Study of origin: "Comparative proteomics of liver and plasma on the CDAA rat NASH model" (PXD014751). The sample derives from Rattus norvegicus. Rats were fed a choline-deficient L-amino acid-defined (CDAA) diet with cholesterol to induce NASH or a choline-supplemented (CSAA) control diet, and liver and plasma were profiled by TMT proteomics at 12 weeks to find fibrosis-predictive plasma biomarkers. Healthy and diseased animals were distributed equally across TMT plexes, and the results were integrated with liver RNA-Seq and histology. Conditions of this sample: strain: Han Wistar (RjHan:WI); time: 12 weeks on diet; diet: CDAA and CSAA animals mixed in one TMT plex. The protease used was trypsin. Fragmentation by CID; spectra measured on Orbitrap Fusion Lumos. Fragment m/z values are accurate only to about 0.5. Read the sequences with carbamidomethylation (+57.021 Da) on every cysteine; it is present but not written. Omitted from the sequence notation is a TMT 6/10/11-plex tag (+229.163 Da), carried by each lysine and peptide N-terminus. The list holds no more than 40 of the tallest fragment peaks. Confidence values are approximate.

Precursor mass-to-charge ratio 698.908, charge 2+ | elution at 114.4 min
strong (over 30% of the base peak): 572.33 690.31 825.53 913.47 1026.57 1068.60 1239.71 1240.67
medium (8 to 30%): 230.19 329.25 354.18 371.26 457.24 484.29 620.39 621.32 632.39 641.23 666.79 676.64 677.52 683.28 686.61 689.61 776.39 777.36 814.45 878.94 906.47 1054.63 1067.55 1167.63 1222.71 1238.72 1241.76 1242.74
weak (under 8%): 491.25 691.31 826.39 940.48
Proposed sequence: VQDNGAVIPVR
Confidence: 99%
Molecular formula: C58[13C]4H106N17[15N]O18 | Calculated monoisotopic mass: 1395.8037 Da | Intensity explained: 55% | Cleavages seen: 7 of 10 | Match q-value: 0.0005 | Species: Rattus norvegicus | Precursor neutral mass: 1395.801 Da
Peak labels: 371.26 is y3, 484.29 is y4, 825.53 is y8, 940.48 is y9, 1068.60 is y10, 329.25 is b1, 457.24 is b2, 572.33 is b3, 814.45 is b6, 913.47 is b7, 1026.57 is b8, 1222.71 is b10, 354.18 is y3-NH3, 690.31 is parent-H2O++, 826.39 is y8 13C